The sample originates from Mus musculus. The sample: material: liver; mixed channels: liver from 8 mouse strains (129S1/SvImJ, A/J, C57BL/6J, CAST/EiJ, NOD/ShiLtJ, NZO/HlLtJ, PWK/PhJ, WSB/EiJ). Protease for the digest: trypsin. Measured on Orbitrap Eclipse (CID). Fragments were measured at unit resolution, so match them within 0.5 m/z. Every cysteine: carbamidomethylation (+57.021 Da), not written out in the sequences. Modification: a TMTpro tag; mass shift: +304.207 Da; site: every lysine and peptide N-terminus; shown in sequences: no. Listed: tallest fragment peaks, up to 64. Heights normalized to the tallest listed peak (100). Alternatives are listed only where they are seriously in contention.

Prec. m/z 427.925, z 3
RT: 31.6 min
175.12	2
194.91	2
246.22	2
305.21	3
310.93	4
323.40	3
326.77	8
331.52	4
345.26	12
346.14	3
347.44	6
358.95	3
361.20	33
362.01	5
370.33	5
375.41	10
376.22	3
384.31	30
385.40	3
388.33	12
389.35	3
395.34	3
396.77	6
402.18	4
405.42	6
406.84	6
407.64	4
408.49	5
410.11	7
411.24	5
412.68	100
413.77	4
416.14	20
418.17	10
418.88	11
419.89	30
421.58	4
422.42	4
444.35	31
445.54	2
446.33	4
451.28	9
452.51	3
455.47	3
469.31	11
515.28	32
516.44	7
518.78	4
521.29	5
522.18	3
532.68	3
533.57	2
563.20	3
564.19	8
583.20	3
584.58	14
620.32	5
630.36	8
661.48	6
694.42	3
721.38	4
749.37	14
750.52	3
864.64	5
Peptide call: no peptide assigned
Observed mass: 1280.753 Da